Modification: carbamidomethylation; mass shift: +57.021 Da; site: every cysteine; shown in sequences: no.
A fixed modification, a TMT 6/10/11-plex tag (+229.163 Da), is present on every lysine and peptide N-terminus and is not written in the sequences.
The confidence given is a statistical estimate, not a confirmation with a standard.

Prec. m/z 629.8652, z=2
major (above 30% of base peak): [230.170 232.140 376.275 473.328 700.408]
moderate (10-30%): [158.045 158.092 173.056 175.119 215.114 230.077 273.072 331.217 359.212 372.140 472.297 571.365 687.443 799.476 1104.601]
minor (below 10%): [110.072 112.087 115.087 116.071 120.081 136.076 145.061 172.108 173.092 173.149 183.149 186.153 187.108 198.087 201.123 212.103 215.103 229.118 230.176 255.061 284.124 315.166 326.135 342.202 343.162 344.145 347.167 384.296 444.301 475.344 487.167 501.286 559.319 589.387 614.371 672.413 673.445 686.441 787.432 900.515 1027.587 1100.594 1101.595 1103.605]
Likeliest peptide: EIVEVLDGR 99%
Elemental formula: C52[13C]4H96N13[15N]O18
Share of listed intensity explained: 53%
Bond coverage: 8 of 8
Taxon: Homo sapiens
Neutral mass: 1257.716 Da
Residues whose order the peaks leave open: none
Fragment ions:
mz,ion
112.087,imm(R-NH3)
145.061,int DG-CO
158.092,y1-NH3
173.056,int DG
175.119,y1
201.123,int VE-CO
215.114,y2-NH3
229.118,int VE
230.170,intact tag
232.140,y2
331.217,a1
342.202,int IVE
347.167,y3
359.212,b1
444.301,a2
472.297,b2
559.319,y5
571.365,b3
672.413,a4
700.408,b4
787.432,y7
799.476,b5
900.515,y8
1027.587,b7

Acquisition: Species sampled: Homo sapiens. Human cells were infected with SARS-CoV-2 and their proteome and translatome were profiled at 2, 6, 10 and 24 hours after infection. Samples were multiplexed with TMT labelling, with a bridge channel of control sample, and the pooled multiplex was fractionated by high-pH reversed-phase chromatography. Sample conditions: run type: fraction series; material: cells; fraction: 1. Proteolytic enzyme: trypsin. Precursors were fragmented using HCD; instrument: Q Exactive HF.